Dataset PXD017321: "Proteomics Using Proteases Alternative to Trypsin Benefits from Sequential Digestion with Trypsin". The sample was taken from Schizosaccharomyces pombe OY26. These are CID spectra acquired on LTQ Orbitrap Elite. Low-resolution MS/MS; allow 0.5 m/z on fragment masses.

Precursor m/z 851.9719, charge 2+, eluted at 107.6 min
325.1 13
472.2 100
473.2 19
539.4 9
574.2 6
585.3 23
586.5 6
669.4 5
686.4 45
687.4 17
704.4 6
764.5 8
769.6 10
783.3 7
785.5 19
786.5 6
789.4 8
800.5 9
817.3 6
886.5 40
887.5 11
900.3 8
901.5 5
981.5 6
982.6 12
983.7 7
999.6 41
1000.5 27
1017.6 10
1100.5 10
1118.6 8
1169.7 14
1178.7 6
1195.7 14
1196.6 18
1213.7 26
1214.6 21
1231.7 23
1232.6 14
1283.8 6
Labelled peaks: y4 = 472.2, y5 +L = 585.3, y6 +T = 686.4, y7 +V = 785.5, y8 +T = 886.5, y9 +L = 999.6, y11 +GL = 1169.7, y12 +N = 1283.8, b7 = 704.4, b8 +L = 817.3, b10 +TV = 1017.6, b11 +T = 1118.6, b12 +L = 1231.7, y6-NH3 = 669.4, y9-H2O = 981.5, y9-NH3 = 982.6, b6-NH3 = 574.2, b11-H2O = 1100.5, b12-H2O = 1213.7, a8 = 789.4, y4 isotope = 473.2, y5 isotope = 586.5, y6 isotope = 687.4, y7 isotope = 786.5, y8 isotope = 887.5, y9-NH3 isotope = 983.7, b12 isotope = 1232.6
ID: ANFSNGLLTVTLPKVE
Confidence: secure
Modifications: none
Elemental formula: C77H127N19O24
Precursor error: -0.5 ppm
Bond coverage: 8 of 15
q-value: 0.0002
Protein match: Heat shock protein 16 (hsp16, O14368)
Position in protein: 117-132
Residues the ladder does not order: A1-S4, G6-L7, P13-E16